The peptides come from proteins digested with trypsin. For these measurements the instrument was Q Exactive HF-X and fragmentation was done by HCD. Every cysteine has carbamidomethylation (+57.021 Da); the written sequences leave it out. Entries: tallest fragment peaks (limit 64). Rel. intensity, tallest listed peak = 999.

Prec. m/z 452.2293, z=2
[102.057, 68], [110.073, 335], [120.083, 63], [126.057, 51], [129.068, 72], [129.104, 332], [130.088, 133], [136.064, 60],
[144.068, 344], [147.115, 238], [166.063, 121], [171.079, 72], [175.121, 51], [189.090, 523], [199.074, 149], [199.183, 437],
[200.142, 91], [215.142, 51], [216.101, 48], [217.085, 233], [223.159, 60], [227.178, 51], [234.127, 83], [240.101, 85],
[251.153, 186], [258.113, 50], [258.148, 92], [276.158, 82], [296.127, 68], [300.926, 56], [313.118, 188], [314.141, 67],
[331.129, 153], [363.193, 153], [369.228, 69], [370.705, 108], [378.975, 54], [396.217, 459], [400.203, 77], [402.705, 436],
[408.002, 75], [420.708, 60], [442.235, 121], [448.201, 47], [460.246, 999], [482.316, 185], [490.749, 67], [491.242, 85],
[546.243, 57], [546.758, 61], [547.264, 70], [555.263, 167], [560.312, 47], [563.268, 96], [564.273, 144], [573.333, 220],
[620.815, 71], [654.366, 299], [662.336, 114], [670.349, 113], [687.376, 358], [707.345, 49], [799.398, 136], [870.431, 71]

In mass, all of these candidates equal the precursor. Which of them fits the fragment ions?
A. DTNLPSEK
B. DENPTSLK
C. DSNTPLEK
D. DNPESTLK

The answer is DTNLPSEK, option A.

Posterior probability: 99%
Fragment assignments: 102.06 immonium E | 129.10 y(1)-H2O | 130.09 y(1)-NH3 | 147.12 y(1) | 189.09 a(2) | 199.07 b(2)-H2O | 217.09 b(2) | 258.15 y(2)-H2O | 276.16 y(2) | 296.13 internal PSE-H2O | 313.12 b(3)-H2O | 314.14 internal PSE | 331.13 b(3) | 363.19 y(3) | 442.24 y(4)-H2O | 460.25 y(4) | 573.33 y(5) | 670.35 y(6)-NH3 | 687.38 y(6)
Apparently also in the isolation window: LIEQAHVQCQK [z=3] - 227.18 b(2) | 563.27 y(4) | 662.34 y(5) | 799.40 y(6) | 870.43 y(7)